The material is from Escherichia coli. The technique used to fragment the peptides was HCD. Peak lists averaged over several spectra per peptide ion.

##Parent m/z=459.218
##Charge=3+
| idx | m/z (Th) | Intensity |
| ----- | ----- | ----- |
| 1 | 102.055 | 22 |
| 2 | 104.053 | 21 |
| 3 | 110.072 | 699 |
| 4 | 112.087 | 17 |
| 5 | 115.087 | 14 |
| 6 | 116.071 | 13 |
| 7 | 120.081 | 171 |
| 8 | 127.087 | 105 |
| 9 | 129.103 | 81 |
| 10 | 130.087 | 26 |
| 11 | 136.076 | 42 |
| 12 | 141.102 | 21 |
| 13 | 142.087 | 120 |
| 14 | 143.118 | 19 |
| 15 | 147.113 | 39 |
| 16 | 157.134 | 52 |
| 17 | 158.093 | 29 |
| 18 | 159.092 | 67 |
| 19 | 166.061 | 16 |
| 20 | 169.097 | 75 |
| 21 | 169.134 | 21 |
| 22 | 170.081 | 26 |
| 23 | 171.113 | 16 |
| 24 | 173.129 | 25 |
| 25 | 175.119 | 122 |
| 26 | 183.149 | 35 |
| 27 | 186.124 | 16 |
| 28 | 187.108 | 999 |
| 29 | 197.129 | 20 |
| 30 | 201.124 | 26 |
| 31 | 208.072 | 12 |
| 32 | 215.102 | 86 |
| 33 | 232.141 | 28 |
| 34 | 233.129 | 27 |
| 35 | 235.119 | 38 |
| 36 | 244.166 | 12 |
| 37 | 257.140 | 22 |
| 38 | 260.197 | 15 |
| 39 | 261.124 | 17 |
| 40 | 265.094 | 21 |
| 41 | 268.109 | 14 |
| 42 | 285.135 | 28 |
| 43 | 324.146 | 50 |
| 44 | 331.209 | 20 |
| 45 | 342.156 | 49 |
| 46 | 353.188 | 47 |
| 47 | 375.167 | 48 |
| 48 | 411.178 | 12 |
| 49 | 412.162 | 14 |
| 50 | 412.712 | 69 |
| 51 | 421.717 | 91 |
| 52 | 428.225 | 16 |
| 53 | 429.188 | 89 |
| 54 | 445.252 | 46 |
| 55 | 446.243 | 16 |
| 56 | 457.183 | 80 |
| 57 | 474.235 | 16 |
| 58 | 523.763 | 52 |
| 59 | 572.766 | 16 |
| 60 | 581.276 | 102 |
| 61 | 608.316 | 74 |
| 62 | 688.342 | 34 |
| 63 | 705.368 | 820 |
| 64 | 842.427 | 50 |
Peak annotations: 175.119 is y1, 232.141 is y2, 331.209 is y3, 445.252 is y4, 608.316 is y5, 705.368 is y6, 353.188 is y6++, 842.427 is y7, 421.717 is y7++, 523.763 is y9++, 581.276 is y10++, 215.102 is b2, 158.093 is y1-NH3, 428.225 is y4-NH3, 688.342 is y6-NH3, 187.108 is a2, 233.129 is int PY-CO, 235.119 is int HP, 257.140 is int FH-CO, 261.124 is int PY, 285.135 is int FH, 342.156 is int GFH, 375.167 is int PYN, 457.183 is int DGFH, 474.235 is int PYNV, 110.072 is imm(H), 112.087 is imm(R-NH3), 120.081 is imm(F), 136.076 is imm(Y)
Best match: DVDGFHPYNVGR
Posterior probability: 99%
Next best: -
Elemental formula: C61H86N18O19 | Intensity explained: 76% | Source protein: Bifunctional protein FolD (folD, P24186) | Protein positions: 119-130 | Species: Escherichia coli | Residues whose order the peaks leave open: D1-V2, G4-F5